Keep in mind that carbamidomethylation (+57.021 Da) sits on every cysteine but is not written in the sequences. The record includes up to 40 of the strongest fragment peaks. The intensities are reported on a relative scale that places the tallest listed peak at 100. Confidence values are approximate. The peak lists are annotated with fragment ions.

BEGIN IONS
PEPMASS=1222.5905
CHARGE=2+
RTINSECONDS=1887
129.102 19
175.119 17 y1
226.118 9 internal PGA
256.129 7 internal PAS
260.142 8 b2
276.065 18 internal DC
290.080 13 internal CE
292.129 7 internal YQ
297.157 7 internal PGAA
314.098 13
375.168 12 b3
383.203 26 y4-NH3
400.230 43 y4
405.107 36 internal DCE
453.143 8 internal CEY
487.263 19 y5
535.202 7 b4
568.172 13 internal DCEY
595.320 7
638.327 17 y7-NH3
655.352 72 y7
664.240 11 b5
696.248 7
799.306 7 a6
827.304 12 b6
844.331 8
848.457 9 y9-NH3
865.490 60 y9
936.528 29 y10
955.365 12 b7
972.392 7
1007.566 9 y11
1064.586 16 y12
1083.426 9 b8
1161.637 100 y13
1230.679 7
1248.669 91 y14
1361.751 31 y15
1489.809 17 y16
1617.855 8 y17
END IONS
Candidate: MKDCEYQQISPGAAPLPASPGAR (99%)
Modifications: only the fixed ones; Chemical formula: C104H166N30O34S2; Theoretical neutral mass: 2443.1624 Da; Backbone bonds with an ion: 17 of 22; Order not fixed by the main ion series: M1-K2, P15-L16, P17-A18, P20-A22

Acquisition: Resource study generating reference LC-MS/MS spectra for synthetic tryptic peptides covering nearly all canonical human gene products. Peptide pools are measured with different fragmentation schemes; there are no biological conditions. Recorded for this sample: run type: standard. The data were collected using HCD fragmentation. These are synthetic peptides, not a digest.